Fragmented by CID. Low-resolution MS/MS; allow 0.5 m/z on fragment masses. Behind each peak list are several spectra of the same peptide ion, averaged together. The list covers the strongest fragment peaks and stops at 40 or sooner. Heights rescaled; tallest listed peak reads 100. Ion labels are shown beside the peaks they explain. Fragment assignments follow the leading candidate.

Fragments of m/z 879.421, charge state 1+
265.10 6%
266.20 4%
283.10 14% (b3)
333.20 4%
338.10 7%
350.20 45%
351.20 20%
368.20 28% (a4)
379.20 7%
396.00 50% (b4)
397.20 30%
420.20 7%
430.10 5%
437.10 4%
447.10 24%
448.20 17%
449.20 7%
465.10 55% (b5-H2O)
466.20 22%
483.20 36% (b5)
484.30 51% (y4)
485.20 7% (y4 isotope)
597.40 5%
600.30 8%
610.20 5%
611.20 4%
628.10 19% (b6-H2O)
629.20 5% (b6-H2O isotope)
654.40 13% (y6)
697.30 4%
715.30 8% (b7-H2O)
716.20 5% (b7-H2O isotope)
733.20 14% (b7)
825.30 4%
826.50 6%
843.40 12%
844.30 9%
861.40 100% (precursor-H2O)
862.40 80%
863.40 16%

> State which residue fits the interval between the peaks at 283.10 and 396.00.
Between the peaks lies a gap of 112.90, matching leucine or isoleucine (L/I), for which the residue mass is 113.08.

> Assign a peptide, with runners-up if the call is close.
Q[Gln->pyro-Glu]NGISYSK
Certainty: secure, 99%

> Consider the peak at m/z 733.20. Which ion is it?
What appears at m/z 733.20 is b7, namely the first 7 residues (QNGISYS), charge 1+.

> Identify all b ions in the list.
b3, b4, b5 and b7.

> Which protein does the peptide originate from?
Large ribosomal subunit protein bL20 (rplT, P0A7L3), residues 71 to 78.

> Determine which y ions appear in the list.
y4 and y6.